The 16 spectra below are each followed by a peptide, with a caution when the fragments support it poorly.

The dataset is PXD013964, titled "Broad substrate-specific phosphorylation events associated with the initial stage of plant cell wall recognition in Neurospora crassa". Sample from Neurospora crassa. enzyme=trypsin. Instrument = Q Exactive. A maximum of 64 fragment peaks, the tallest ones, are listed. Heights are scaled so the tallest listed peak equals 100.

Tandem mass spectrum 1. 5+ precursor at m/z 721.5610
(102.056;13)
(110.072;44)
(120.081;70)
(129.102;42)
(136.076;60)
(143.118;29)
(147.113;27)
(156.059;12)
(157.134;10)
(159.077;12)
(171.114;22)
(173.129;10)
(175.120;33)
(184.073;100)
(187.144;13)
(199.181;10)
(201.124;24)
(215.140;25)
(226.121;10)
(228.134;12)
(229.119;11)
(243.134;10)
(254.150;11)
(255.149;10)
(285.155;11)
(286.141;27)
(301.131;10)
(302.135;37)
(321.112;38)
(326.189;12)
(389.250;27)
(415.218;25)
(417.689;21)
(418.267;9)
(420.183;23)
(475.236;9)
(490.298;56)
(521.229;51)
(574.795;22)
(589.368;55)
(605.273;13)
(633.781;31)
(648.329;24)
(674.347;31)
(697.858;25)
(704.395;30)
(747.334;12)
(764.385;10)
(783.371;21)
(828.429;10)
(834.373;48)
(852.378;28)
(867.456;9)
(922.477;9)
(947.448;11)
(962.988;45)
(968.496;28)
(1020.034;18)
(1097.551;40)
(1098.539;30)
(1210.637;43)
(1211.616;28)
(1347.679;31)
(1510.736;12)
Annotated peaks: y1 175.12; y3 389.25; y4 490.30; y5 589.37; y6 704.40; y7 867.46; y8 968.50; y9 1097.55; y10 1210.64; y11 1347.68; y11++ 674.35; y12 1510.74; y16++ 962.99; b8-H2O++ 475.24; internal GLN 285.16; internal DGL 286.14; internal SDV 302.14; internal LSDV 415.22; Imm-E 102.06; Imm-H 110.07; Imm-F 120.08; Imm-Y 136.08
Candidate peptides:
1. HHVMTFTIEDGLNALSDVIYHLETYDVTTIR (probable)
Modified residues: none
Share of listed intensity explained: 45%
Backbone bonds with an ion: 12 of 30
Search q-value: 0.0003
Organism: Neurospora crassa

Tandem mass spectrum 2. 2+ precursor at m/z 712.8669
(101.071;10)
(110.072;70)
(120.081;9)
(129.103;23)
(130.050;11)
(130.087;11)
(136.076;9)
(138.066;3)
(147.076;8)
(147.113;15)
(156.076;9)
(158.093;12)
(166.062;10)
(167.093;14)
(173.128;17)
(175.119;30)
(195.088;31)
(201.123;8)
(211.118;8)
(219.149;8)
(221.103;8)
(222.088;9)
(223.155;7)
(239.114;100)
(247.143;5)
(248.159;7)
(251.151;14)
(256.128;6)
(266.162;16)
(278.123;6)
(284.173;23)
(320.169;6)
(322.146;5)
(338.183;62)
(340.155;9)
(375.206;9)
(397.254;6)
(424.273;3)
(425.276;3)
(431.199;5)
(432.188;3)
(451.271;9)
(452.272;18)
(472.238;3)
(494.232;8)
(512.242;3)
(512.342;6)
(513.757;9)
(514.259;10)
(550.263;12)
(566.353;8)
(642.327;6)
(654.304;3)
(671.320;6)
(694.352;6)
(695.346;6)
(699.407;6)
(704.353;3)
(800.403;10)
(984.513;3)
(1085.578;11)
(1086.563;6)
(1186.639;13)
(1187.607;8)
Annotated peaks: y1 147.11; y2 284.17; y3 397.25; y5 642.33; y7 800.40; y9 984.51; y10 1085.58; y11 1186.64; b2 239.11; b3 340.16; b5 512.24; y1-H2O 129.10; y1-NH3 130.09; y2-H2O 266.16; b2-H2O 221.10; b3-H2O 322.15; b5-H2O 494.23; b7-H2O 694.35; a2 211.12; precursor-NH3++ 704.35; Imm-H 110.07
Candidate peptides:
1. THTTAISANMLHK (secure)
Modified residues: none
Share of listed intensity explained: 44%
Backbone bonds with an ion: 9 of 12
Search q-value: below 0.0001
Organism: Neurospora crassa

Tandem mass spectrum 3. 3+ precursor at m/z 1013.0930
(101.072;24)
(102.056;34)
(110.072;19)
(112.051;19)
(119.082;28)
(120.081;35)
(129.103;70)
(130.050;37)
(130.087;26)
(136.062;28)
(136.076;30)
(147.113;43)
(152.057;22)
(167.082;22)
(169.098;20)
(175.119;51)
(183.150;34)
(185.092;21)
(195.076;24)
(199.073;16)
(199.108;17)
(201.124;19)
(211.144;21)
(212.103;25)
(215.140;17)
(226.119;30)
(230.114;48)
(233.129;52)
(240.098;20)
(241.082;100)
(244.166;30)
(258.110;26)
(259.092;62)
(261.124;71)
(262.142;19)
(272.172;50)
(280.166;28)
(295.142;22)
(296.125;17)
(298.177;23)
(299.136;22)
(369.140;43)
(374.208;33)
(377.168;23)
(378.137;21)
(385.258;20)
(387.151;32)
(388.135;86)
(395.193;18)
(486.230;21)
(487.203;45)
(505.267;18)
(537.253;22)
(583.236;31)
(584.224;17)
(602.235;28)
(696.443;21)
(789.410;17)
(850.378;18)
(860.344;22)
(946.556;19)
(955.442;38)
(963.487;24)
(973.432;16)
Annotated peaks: y1 147.11; y4 537.25; y6 860.34; y7 973.43; b2 230.11; y1-H2O 129.10; y1-NH3 130.09; b2-H2O 212.10; Imm-Q 101.07; Imm-E 102.06; Imm-Y 136.08
Candidate peptides:
1. TQPYLPNS(ph)PQSPNTSDGAEIC(cam)YC(cam)MVK (outside chance)
2. TQPYLPNSPQS(ph)PNTSDGAEIC(cam)YC(cam)MVK (outside chance)
3. TQPYLPNSPQSPNTS(ph)DGAEIC(cam)YC(cam)MVK (outside chance)
4. TQPYLPNSPQSPNT(ph)SDGAEIC(cam)YC(cam)MVK (outside chance)
These differ only in where the modification sits.

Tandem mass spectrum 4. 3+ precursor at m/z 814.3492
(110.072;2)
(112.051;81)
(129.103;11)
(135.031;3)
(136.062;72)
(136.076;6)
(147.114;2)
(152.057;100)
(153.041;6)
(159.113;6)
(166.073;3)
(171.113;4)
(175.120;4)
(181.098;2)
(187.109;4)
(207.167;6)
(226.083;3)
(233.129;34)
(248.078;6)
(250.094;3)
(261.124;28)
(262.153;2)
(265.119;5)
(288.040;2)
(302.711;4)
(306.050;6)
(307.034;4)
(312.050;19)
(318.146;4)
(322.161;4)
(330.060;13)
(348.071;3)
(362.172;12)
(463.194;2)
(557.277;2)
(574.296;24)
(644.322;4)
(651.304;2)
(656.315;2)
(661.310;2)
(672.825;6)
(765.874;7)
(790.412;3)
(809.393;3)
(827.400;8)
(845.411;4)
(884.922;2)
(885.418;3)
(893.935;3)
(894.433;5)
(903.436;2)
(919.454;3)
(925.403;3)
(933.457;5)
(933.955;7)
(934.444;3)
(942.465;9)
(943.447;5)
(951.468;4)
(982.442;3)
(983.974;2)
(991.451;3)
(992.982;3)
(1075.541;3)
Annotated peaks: y1 175.12; y2 262.15; y5 574.30; y8++ 463.19; b2 261.12; b3 362.17; y6-H3PO4++ 322.16; y8-H3PO4 827.40; y19-H3PO4++ 991.45; a2 233.13; Imm-H 110.07; Imm-Y 136.08
Candidate peptides:
1. PYTPPSHRSPASS(ph)APSS(ph)PSQSR (outside chance)
2. PYTPPSHRS(ph)PASSAPSS(ph)PSQSR (outside chance)
3. PYTPPSHRSPAS(ph)SAPSS(ph)PSQSR (outside chance)
4. PYTPPSHRS(ph)PASS(ph)APSSPSQSR (outside chance)
These differ only in where the modification sits.

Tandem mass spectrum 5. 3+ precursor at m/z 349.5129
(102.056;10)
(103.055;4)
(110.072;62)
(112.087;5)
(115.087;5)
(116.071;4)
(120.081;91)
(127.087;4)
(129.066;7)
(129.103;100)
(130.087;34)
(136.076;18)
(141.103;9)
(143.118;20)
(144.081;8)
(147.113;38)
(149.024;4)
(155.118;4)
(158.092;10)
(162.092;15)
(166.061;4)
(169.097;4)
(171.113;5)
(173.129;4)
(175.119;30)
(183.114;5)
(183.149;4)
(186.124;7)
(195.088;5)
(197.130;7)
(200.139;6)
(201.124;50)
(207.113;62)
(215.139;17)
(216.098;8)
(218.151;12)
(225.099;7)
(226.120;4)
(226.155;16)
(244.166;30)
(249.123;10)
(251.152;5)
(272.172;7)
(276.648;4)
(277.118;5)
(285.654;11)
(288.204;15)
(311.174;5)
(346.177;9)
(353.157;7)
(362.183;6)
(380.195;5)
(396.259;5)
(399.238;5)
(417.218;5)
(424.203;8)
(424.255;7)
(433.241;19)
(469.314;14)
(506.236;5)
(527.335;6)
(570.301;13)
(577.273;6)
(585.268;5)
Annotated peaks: y1 147.11; y2 218.15; y5 433.24; y6 570.30; y6++ 285.65; y1-H2O 129.10; y1-NH3 130.09; y2-H2O 200.14; y2-NH3 201.12; y6-H2O++ 276.65; a2 207.11; internal GA 129.07; internal SGA 216.10; internal HS 225.10; internal FE-CO 249.12; internal IH 251.15; internal FE 277.12; internal HSGA 353.16; internal EIH-H2O 362.18; internal EIH 380.20; Imm-E 102.06; Imm-H 110.07; Imm-F 120.08
Candidate peptides:
1. SFEIHSGAAK (probable)
Modified residues: none
Share of listed intensity explained: 62%
Backbone bonds with an ion: 4 of 9
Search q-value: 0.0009
Organism: Neurospora crassa

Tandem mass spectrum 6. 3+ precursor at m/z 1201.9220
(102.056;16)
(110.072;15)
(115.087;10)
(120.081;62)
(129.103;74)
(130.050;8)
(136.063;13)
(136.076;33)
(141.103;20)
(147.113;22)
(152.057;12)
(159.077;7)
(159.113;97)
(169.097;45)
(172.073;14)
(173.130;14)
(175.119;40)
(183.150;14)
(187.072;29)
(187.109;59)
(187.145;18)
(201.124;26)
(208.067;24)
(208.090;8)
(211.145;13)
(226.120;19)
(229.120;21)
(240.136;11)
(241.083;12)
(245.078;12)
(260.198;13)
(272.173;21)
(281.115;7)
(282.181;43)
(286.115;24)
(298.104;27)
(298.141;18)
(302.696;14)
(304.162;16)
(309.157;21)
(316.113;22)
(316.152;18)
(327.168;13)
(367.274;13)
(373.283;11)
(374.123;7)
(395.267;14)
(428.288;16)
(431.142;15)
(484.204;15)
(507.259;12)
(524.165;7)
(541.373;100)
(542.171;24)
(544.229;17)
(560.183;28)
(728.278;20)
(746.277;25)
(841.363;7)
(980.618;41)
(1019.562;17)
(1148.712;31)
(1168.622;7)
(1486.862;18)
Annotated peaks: y1 147.11; y2 260.20; y3 373.28; y3++ 187.15; y5 541.37; y9 980.62; y11 1148.71; b2 187.11; b3 316.15; y1-H2O 129.10; y15-H3PO4 1486.86; b2-H2O 169.10; b3-H2O 298.14; b5-H2O 484.20; b7-H2O 728.28; b8-H2O 841.36; a2 159.11; internal LPA 282.18; internal EGE-H2O 298.10; internal PQT-H2O 309.16; internal EGE 316.11; internal PQT 327.17; internal EED 374.12; internal LPAL 395.27; internal GEED 431.14; Imm-E 102.06
Candidate peptides:
1. SVEGEEDIVDVTMGNTGSAKPTAS(ph)PAPQTLPALLK (favoured)
2. SVEGEEDIVDVTMGNTGSAKPT(ph)ASPAPQTLPALLK (outside chance)
These differ only in where the modification sits.
Organism: Neurospora crassa

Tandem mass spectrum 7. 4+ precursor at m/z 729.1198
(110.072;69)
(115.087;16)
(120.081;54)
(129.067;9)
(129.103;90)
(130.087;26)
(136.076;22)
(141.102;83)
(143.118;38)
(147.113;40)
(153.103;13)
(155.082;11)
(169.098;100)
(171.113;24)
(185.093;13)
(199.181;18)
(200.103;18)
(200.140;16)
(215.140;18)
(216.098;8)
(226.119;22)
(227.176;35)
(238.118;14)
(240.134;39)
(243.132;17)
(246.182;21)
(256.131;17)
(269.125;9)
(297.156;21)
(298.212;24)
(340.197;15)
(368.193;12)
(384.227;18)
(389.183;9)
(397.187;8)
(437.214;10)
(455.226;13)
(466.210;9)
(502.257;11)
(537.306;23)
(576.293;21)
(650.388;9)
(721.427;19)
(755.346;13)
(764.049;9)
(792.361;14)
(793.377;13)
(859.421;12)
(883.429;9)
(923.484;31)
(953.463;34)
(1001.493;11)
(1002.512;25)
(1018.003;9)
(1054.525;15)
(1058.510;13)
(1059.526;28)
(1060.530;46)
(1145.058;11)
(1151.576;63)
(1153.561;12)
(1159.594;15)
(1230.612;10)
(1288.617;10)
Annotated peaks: y1 147.11; y2 246.18; y5 537.31; y6 650.39; y7 721.43; y9 923.48; y10 1054.53; y11 1151.58; y11++ 576.29; y17++ 953.46; b2 171.11; y1-H2O 129.10; y1-NH3 130.09; b2-H2O 153.10; a2 143.12; internal AAG 200.10; internal GAS 216.10; internal ASP-H2O 238.12; internal APA 240.13; internal ASP 256.13; internal PAAG 297.16; internal PAAGA 368.19; internal PSAK 384.23; internal PQY 389.18; internal PAAGAS 455.23; internal PQYTQH 755.35; Imm-H 110.07; Imm-F 120.08; Imm-Y 136.08
Candidate peptides:
1. VAPAAGASPSAKPQYTQHPMSDAIGSFVK (probable)
Modified residues: none
Share of listed intensity explained: 53%
Backbone bonds with an ion: 10 of 28
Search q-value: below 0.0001
Organism: Neurospora crassa

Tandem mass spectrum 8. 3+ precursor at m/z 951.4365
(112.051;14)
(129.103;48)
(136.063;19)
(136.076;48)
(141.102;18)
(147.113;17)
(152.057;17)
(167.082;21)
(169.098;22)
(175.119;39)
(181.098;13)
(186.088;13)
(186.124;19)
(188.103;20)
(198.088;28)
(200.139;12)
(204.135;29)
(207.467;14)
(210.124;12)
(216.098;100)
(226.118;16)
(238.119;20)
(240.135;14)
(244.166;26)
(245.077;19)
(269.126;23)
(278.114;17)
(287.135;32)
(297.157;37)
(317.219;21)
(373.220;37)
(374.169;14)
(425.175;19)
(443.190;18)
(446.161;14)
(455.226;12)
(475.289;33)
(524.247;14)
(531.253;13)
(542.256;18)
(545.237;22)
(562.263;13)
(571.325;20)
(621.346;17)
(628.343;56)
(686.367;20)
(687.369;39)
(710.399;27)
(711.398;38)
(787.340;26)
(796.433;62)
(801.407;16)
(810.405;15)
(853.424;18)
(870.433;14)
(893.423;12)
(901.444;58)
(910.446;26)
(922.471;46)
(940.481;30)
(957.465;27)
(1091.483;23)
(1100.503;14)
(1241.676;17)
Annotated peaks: y1 175.12; y3 373.22; y5 571.33; y6 628.34; y8 796.43; b3 186.09; b6 562.26; y10-H3PO4 922.47; b6-NH3 545.24; b12-NH3 1100.50; internal PAG 226.12; internal QAS-H2O 269.13; internal QAS 287.14; internal PAQ 297.16; internal QASS 374.17; internal PAQAS 455.23; internal PAQASS 542.26; Imm-Y 136.08
Candidate peptides:
1. GGAYNVATTNPAQASSDNLGS(ph)PAGPTPTR (favoured)
2. GGAYNVATTNPAQAS(ph)SDNLGSPAGPTPTR (outside chance)
3. GGAYNVATTNPAQASS(ph)DNLGSPAGPTPTR (outside chance)
These differ only in where the modification sits.
Organism: Neurospora crassa

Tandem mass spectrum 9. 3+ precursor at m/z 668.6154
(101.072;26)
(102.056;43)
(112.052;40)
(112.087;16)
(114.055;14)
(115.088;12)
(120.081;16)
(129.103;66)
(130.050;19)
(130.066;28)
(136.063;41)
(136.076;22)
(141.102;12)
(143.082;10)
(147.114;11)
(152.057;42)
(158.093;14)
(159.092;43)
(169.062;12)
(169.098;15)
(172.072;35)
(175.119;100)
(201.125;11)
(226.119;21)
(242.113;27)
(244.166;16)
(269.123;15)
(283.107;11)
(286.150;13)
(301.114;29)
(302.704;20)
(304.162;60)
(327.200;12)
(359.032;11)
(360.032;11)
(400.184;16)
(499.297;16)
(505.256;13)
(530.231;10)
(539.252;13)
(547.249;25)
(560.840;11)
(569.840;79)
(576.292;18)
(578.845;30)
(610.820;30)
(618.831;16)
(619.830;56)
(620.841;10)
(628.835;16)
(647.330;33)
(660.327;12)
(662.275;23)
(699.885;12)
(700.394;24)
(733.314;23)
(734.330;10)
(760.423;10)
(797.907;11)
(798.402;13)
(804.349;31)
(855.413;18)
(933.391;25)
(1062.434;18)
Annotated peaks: y1 175.12; y2 304.16; y4 547.25; y5 662.28; y6 733.31; y7 804.35; y8 933.39; y9 1062.43; b1 130.05; b3 301.11; b4 400.18; y1-NH3 158.09; y2-H2O 286.15; b2-H2O 169.06; b3-H2O 283.11; a1 102.06; Imm-Q 101.07; Imm-R-NH3 112.09; Imm-W 159.09
Candidate peptides:
1. (ac)-SGNVQNNWEEAADQDER (secure)
Modified residues: acetylation on the N-terminus
Share of listed intensity explained: 36%
Backbone bonds with an ion: 11 of 16
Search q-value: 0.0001
Organism: Neurospora crassa

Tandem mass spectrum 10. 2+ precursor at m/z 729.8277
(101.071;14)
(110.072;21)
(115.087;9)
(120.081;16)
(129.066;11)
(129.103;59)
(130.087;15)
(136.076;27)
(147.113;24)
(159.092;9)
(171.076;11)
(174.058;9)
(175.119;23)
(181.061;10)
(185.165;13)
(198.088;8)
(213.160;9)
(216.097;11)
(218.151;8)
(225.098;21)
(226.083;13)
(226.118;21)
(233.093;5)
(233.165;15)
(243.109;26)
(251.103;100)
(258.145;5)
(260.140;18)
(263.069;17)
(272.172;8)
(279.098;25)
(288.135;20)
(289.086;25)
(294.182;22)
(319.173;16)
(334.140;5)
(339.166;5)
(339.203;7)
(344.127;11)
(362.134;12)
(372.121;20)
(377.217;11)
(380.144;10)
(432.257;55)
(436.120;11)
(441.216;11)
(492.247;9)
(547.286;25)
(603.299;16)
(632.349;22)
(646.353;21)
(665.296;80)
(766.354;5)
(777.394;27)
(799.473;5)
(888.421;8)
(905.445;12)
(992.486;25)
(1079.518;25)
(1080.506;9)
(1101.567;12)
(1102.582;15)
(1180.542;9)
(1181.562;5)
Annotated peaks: y1 175.12; y3 319.17; y4 432.26; y5 547.29; y6 646.35; y7 777.39; y8 905.45; y9 992.49; y10 1079.52; b2 279.10; b3 380.14; y8-NH3 888.42; b3-H2O 362.13; a2 251.10; internal LGS 258.15; Imm-Q 101.07; Imm-Y 136.08
Candidate peptides:
1. DYTSSQMVDLGSR (secure)
Modified residues: none
Share of listed intensity explained: 38%
Backbone bonds with an ion: 10 of 12
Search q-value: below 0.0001
Organism: Neurospora crassa

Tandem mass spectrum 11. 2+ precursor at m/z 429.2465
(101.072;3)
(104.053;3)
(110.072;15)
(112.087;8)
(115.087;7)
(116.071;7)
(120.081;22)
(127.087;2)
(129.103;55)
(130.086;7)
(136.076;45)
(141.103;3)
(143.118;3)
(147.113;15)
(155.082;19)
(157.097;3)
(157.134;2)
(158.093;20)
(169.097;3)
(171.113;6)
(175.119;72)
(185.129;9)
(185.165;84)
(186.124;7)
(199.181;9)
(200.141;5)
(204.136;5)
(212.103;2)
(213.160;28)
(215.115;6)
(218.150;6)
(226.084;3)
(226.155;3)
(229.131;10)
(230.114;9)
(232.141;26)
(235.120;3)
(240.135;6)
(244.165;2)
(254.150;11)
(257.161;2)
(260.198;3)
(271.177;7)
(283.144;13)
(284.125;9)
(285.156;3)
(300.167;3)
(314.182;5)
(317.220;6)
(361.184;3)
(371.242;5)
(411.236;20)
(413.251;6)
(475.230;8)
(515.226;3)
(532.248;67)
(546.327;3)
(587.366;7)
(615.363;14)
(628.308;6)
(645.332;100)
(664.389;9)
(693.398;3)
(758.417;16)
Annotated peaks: y1 175.12; y2 232.14; y3 361.18; y4 475.23; y5 532.25; y6 645.33; y7 758.42; b2 213.16; y1-NH3 158.09; y2-NH3 215.12; y5-NH3 515.23; y6-NH3 628.31; a2 185.17; internal LG-CO 143.12; internal LG 171.11; internal LGN 285.16; Imm-R-NH3 112.09
Candidate peptides:
1. VLLGNEGR (secure)
Modified residues: none
Share of listed intensity explained: 52%
Backbone bonds with an ion: 7 of 7
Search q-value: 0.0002
Organism: Neurospora crassa

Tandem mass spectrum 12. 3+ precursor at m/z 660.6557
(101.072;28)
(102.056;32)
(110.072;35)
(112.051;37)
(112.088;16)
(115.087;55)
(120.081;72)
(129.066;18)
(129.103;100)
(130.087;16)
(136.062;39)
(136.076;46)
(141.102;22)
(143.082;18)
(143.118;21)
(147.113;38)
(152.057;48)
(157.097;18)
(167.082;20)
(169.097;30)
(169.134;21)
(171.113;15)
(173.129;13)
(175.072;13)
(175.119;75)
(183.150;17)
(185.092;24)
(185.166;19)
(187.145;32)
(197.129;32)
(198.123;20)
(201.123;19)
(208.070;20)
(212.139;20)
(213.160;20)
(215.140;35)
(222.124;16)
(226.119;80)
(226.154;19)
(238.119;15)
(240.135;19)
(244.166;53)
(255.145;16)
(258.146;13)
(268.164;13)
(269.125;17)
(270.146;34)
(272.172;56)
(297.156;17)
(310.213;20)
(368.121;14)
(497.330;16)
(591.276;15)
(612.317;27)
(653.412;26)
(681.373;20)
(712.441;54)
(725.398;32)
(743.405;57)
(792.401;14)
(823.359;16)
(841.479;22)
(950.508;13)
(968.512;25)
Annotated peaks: y1 175.12; y2 272.17; y7 743.41; y9 968.51; b2 175.07; y2-NH3 255.15; y7-H2O 725.40; y9-H2O 950.51; b3-H2O 270.15; Imm-Q 101.07; Imm-E 102.06; Imm-R-NH3 112.09
Candidate peptides:
1. SSIMVET(ph)ALPQPSVTSPR (uncertain)
2. SS(ph)IMVETALPQPSVTSPR (outside chance)
3. S(ph)SIMVETALPQPSVTSPR (outside chance)
4. SSIMVETALPQPSVTS(ph)PR (outside chance)
These differ only in where the modification sits.
Organism: Neurospora crassa

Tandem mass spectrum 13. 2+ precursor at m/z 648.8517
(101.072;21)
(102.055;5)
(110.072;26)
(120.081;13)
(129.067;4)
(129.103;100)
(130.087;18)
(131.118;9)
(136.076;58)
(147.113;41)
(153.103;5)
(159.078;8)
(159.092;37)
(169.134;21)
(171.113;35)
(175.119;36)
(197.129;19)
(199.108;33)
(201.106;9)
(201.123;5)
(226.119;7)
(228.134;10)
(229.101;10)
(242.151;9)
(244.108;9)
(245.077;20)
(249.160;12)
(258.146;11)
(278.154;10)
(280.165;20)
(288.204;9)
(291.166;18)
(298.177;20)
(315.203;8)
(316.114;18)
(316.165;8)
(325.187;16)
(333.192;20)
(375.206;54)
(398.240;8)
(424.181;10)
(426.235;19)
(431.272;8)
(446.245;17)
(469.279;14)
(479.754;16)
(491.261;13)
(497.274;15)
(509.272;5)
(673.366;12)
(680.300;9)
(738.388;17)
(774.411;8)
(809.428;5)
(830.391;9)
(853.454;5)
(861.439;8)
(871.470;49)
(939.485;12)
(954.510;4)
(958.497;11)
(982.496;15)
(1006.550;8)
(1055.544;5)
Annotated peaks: y1 147.11; y2 278.15; y3 375.21; y4 446.25; y7 673.37; y8 774.41; y9 871.47; b2 199.11; b3 298.18; b4 426.24; y1-H2O 129.10; y1-NH3 130.09; y9-H2O 853.45; y10-NH3 982.50; y10-H2O++ 491.26; b3-H2O 280.17; a2 171.11; a4 398.24; internal GGL 228.13; internal GLA 242.15; internal PVQ 325.19; internal PTGGLA 497.27; Imm-Q 101.07
Candidate peptides:
1. TPVQPTGGLAPMK (secure)
Modified residues: none
Share of listed intensity explained: 50%
Backbone bonds with an ion: 9 of 12
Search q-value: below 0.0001
Organism: Neurospora crassa

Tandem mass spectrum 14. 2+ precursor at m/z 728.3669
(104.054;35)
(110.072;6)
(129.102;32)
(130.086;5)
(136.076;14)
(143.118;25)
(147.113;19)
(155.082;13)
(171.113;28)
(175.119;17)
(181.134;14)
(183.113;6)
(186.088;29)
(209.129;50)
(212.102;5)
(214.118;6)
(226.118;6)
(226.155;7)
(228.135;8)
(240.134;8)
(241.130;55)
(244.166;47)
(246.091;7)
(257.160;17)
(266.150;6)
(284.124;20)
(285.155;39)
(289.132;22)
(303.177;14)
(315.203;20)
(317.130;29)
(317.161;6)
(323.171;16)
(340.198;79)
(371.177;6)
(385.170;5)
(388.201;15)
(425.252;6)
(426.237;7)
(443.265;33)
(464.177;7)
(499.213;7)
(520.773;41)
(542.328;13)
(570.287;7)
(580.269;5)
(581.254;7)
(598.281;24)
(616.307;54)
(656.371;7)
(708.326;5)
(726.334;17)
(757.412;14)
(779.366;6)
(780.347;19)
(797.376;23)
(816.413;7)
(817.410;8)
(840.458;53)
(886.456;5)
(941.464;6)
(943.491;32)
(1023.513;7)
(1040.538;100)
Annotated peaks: y1 147.11; y2 244.17; y3 315.20; y4 443.27; y5 542.33; y6 656.37; y7 757.41; y8 886.46; y9 943.49; y10 1040.54; y10++ 520.77; b2 171.11; b3 228.14; b4 285.16; y1-H2O 129.10; y1-NH3 130.09; y2-H2O 226.16; y4-H2O 425.25; y4-NH3 426.24; y10-NH3 1023.51; a2 143.12; a4 257.16; internal AGG 186.09; internal GGM 246.09; internal PGE 284.12; internal AGGM 317.13; internal PGET 385.17; internal PGETN 499.21; internal PGETNV 598.28; Imm-M 104.05
Candidate peptides:
1. VAGGMPGETNVQAPK (secure)
Modified residues: none
Share of listed intensity explained: 53%
Backbone bonds with an ion: 13 of 14
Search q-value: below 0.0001
Organism: Neurospora crassa

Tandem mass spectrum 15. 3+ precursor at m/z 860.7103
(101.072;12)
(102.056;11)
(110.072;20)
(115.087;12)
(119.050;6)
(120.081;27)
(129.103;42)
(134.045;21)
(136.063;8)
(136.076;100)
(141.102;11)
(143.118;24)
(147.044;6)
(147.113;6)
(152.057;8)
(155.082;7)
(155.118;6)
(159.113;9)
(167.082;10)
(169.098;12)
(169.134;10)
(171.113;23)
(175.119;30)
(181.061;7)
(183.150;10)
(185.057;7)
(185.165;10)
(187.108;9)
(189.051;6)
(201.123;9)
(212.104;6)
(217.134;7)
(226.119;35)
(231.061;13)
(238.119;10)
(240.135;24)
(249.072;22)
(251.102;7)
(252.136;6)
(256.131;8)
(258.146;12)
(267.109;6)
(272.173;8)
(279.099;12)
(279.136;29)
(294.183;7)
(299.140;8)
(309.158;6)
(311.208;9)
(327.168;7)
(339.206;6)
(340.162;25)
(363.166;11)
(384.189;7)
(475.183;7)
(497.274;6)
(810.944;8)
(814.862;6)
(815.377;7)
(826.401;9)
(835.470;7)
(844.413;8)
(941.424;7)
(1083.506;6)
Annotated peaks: y1 175.12; b2 171.11; b3 258.15; y4-NH3++ 238.12; y7-H3PO4 826.40; y8-H3PO4 941.42; y10-H3PO4 1083.51; y15-H3PO4++ 814.86; b3-H2O 240.14; b4-H2O 339.21; b6-H2O 497.27; a2 143.12; internal SAP 256.13; internal PQN 340.16; internal SAPQ 384.19; internal PFDD 475.18; Imm-Q 101.07; Imm-H 110.07; Imm-F 120.08
Candidate peptides:
1. GLSVSAPQNPFDDAAADHT(ph)NVSMR (uncertain)
2. GLSVSAPQNPFDDAAADHTNVS(ph)MR (outside chance)
These differ only in where the modification sits.
Organism: Neurospora crassa

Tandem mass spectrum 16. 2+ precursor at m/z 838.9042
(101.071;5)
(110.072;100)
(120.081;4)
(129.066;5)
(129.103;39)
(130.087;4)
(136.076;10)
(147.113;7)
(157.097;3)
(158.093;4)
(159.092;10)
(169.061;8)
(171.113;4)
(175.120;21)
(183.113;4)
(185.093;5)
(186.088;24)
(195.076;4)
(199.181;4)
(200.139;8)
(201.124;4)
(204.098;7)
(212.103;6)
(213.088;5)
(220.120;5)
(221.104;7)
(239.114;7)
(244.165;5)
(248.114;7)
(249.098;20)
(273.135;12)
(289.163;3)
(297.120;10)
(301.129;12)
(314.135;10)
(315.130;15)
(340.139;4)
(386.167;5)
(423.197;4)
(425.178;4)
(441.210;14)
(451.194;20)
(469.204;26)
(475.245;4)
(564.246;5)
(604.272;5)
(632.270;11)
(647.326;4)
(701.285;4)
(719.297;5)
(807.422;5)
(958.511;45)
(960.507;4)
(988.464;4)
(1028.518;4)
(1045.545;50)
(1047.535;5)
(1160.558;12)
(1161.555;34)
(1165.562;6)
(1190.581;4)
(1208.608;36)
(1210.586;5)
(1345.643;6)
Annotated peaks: y1 175.12; y5 647.33; y8 958.51; y9 1045.55; y10 1208.61; b4 469.20; b5 632.27; b6 719.30; y1-NH3 158.09; y9-NH3 1028.52; y10-H2O 1190.58; b2-H2O 213.09; b3-H2O 314.14; b4-H2O 451.19; b6-H2O 701.29; a4 441.21; a5 604.27; internal SP-CO 157.10; internal SP 185.09; internal NA 186.09; internal TH-H2O 221.10; internal TH 239.11; internal HY-CO 273.14; internal HY 301.13; Imm-H 110.07; Imm-Y 136.08; Imm-W 159.09
Candidate peptides:
1. (ac)-STTHYSPTLTNAWR (probable)
Modified residues: acetylation on the N-terminus
Share of listed intensity explained: 62%
Backbone bonds with an ion: 5 of 13
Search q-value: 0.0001
Organism: Neurospora crassa